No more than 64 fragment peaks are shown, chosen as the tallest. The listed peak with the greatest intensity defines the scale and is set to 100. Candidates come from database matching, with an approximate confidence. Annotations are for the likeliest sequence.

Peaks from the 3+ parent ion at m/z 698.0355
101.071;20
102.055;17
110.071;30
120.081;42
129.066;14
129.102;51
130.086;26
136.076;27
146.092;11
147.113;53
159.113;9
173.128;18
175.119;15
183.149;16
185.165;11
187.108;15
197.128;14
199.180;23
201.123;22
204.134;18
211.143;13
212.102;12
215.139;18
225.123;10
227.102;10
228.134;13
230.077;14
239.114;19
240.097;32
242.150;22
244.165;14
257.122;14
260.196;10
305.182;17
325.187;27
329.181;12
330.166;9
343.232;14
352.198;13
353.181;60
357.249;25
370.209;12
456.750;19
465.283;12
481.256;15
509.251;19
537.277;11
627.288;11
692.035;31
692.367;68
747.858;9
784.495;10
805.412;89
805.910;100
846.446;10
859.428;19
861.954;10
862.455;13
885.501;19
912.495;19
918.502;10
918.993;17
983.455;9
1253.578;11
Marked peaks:
147.113: y1 +K
260.196: y2 +L
357.249: y3 +P
692.367: y12++
805.412: y14++ +PE
861.954: y15++ +I
918.502: y16++ +L
257.122: b2 +QQ
370.209: b3 +L
129.102: y1-H2O
130.086: y1-NH3
239.114: b2-H2O
240.097: b2-NH3
352.198: b3-H2O
353.181: b3-NH3
465.283: b4-H2O
859.428: b15-H2O++
101.071: a1
692.035: precursor-H2O+++
325.187: internal NPL
102.055: immonium E
805.910: y14++ iso1
862.455: y15++ iso1
Peptide matches:
1. QQLIPELVRNGDEENPLK (prob. 90%)
Modified residues: none | Elemental formula: C90H150N26O31 | Calculated mass: 2091.0960 Da | Error: -5.4 ppm | Intensity explained: 53% | Residues whose order the peaks leave open: P5-E6, L7-N15

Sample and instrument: Taxonomy: Homo sapiens. Digestion of the proteins employed trypsin. Dissociation method: HCD.